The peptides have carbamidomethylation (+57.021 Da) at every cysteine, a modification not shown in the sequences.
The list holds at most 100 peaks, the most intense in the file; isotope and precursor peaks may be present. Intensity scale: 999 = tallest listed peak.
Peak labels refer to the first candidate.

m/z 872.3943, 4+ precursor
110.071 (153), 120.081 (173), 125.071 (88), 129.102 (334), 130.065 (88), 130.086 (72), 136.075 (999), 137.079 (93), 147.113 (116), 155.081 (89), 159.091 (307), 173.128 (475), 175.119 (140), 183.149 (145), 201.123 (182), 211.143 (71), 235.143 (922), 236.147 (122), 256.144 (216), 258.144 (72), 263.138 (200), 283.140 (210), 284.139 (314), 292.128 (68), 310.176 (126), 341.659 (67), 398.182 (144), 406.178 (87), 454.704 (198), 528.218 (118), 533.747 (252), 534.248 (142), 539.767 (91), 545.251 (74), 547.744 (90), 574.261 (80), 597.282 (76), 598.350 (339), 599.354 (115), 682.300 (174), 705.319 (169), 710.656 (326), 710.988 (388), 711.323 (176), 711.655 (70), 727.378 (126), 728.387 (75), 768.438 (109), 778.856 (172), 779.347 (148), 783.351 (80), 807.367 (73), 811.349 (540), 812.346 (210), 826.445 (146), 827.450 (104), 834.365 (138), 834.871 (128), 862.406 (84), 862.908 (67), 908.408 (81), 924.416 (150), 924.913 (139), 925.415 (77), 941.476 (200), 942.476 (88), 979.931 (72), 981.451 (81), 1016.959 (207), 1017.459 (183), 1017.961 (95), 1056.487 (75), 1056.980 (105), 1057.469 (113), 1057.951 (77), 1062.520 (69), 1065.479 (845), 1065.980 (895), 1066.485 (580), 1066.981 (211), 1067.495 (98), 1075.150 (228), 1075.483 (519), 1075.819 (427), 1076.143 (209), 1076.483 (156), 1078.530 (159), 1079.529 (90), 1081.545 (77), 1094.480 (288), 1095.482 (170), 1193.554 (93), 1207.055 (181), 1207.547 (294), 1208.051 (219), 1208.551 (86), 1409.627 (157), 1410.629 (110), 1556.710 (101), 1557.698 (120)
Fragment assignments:
175.119,y1 +R
727.378,y5
826.445,y6 +V
941.476,y7 +D
1078.530,y8 +H
539.767,y8++
1193.554,y9 +D
597.282,y9++
1409.627,y11 +SE
705.319,y11++
1556.710,y12 +F
778.856,y12++
924.416,y14++ +YQ
1016.959,y16++ +GQ
1065.479,y17++ +P
710.656,y17+++
1207.055,y19++ +PW
1075.150,y25+++
263.138,b2 +YV
834.365,y13-NH3++
979.931,y15-NH3++
1056.487,y17-H2O++
235.143,a2
155.081,int. PG
256.144,int. PW-CO
283.140,int. PGQ
284.139,int. PW
292.128,int. QY
398.182,int. PWN
528.218,int. NFHE
545.251,int. PWNF
574.261,int. PGQYQ
811.349,int. PWNFHE
110.071,imm H
120.081,imm F
136.075,imm Y
159.091,imm W
137.079,imm Y M+1
236.147,a2 M+1
710.988,y17+++ M+1
711.323,y17+++ M+2
711.655,y17+++ M+3
728.387,y5 M+1
812.346,int. PWNFHE M+1
827.450,y6 M+1
834.871,y13-NH3++ M+1
924.913,y14++ M+1
925.415,y14++ M+2
942.476,y7 M+1
1017.459,y16++ M+1
1017.961,y16++ M+2
1056.980,y17-H2O++ M+1
1065.980,y17++ M+1
1066.485,y17++ M+2
1066.981,y17++ M+3
1075.483,y25+++ M+1
1075.819,y25+++ M+2
1079.529,y8 M+1
1207.547,y19++ M+1
1208.051,y19++ M+2
1208.551,y19++ M+3
1410.629,y11 M+1
Possible identities:
1. YVPWNFHEPWPGQYQFSEDHDVEYFLR via the M+1 peak [good]
Calculated monoisotopic mass: 3484.5578 Da
Explained intensity: 72%
Protein match: Beta-galactosidase (GLB1, P16278)
Residues: 83-109
Precursor neutral mass: 3485.548 Da (M+1 peak)
Residues whose order the peaks leave open: Y1-V2, P3-E8, P9-W10, G12-Q13, Y14-Q15, S17-E18, E23-L26

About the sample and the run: Species: Homo sapiens. Fragmented by HCD.